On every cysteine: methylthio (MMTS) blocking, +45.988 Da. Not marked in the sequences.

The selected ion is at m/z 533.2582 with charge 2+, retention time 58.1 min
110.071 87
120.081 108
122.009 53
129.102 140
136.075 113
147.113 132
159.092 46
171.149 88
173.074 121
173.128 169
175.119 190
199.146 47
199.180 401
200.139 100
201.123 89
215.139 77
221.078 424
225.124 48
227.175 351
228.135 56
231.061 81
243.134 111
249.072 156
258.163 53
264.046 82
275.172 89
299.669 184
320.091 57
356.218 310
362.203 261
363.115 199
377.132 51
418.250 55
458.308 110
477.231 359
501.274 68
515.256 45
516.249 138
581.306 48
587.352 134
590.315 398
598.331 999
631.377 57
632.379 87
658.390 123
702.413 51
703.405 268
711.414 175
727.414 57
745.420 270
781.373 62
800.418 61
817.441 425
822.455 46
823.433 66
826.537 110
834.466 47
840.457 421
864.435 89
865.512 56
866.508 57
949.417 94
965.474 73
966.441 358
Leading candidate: VCNLIDSGAK
Reliability: 99%
Mods: only the fixed ones | Monoisotopic mass: 1064.4995 Da | Error: +2.2 ppm | Explained intensity: 37% | Measured neutral mass: 1064.502 Da
Labelled peaks:
y1-H2O: 129.102
y1: 147.113
y2-H2O: 200.139
y2-NH3: 201.123
a2: 221.078
b2-H2O: 231.061
b2: 249.072
y3: 275.172
y4: 362.203
b3: 363.115
internal CNL: 377.132
y5: 477.231
y6: 590.315
y7: 703.405
y8-NH3: 800.418
y8: 817.441
y9-NH3: 949.417
y9: 966.441

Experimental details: This sample is of Rattus norvegicus origin. The sample: strain: BXH6 recombinant inbred; material: liver; genotype: wild type. Digestion enzyme: trypsin. The peptide ions were fragmented by HCD; the mass spectrometer was Orbitrap Exploris 480.